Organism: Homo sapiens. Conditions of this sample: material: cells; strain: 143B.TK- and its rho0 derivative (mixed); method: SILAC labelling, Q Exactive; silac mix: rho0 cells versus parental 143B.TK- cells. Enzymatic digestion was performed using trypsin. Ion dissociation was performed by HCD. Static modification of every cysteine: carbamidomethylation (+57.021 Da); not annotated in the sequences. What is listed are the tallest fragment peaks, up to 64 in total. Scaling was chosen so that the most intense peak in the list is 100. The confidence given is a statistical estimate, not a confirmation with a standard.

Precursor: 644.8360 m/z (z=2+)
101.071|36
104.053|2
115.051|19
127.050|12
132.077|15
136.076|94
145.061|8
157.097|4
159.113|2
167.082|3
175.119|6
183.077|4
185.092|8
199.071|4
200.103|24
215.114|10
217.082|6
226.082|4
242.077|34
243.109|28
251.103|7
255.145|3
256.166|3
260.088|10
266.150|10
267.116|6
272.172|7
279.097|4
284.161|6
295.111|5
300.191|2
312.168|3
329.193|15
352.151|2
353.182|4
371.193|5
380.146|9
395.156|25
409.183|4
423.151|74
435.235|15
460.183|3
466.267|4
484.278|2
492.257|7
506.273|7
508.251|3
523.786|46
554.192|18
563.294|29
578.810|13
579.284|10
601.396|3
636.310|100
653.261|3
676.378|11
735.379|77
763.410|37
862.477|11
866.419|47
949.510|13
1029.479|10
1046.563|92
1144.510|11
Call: (+43.01)-AQPSVSLGAPYR (high)
Modified residues: carbamylation on the N-terminus | Matched intensity: 48% | Protein match: RNA-binding protein 14 (RBM14, Q96PK6) | Protein positions: 275-286 | Species: Homo sapiens | Measured neutral mass: 1287.657 Da | Residues the ladder does not order: P10-Y11
Fragment ions:
175.12 y1
435.24 y3
506.27 y4
563.29 y5
676.38 y6
763.41 y7
862.48 y8
949.51 y9
1046.56 y10
523.79 y10^2
115.05 b1
243.11 b2
578.81 y11-H2O^2
226.08 b2-NH3
409.18 b4-H2O
508.25 b5-H2O
215.11 a2
312.17 a3
157.10 int PS-CO
167.08 int PS-H2O
185.09 int PS
266.15 int PSV-H2O
284.16 int PSV
300.19 int VSL
371.19 int PSVS
484.28 int PSVSL
101.07 Imm-Q
136.08 Imm-Y